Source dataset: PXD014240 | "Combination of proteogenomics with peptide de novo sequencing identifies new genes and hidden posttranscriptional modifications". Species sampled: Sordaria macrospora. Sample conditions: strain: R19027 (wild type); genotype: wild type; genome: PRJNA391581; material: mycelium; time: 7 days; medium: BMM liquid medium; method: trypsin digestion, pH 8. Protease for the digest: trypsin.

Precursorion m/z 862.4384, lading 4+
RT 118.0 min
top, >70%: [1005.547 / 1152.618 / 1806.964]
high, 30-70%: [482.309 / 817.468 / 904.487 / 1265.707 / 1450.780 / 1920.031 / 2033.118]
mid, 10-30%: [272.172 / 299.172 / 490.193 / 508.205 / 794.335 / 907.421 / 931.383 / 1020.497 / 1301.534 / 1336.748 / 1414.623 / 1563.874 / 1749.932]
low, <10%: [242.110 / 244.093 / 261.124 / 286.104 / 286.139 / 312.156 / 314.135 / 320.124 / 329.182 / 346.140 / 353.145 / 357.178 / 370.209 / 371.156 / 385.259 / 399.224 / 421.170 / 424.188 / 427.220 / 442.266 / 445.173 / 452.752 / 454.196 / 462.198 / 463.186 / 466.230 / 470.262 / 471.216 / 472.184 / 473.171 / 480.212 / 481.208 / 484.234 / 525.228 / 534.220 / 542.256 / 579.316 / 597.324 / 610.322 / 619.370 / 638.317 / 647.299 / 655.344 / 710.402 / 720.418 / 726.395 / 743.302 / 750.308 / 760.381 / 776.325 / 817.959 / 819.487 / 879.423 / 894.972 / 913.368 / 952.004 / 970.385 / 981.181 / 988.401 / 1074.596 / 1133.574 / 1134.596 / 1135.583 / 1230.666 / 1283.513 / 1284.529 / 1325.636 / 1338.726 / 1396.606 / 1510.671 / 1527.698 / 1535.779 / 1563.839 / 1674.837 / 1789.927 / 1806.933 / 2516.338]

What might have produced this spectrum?
GFDTSPYYGPSEILLGDALNALFTSPTHPLPR
Estimated probability: 99%

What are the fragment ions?
1152.62 y10 | 1005.55 y9 | 1806.96 y17 | 1920.03 y18 | 817.47 y7 | 1265.71 y11 | 482.31 y4 | 904.49 y8 | 1450.78 y13 | 2033.12 y19 | 1301.53 b12 | 1336.75 y12 | 490.19 b5-H2O | 1749.93 y16 | 1414.62 b13 | 1563.87 y14 | 272.17 y2 | 508.21 b5 | 931.38 b8 | 299.17 int(ALN) | 320.12 b3 | 1527.70 b14 | 619.37 y5 | 1789.93 y17-NH3 | 817.96 y15^2 | 261.12 int(PY) | 421.17 b4 | 1396.61 b13-H2O | 1283.51 b12-H2O | 244.09 int(GDA) | 1134.60 y10-H2O | 357.18 int(LGDA) | 2516.34 y24 | 913.37 b8-H2O | 424.19 int(PYY) | 286.14 int(TSP) | 1135.58 y10-NH3 | 480.21 a5 | 370.21 int(ALNA) | 988.40 b9 | 427.22 int(PSEI) | 371.16 int(GPSE) | 952.00 y18-NH3^2 | 750.31 b7-H2O | 970.39 b9-H2O | 720.42 y6 | 399.22 int(LLGD) | 385.26 y3 | 481.21 int(PYYG) | 314.14 int(PSE) | 452.75 y8^2 | 894.97 y17-H2O^2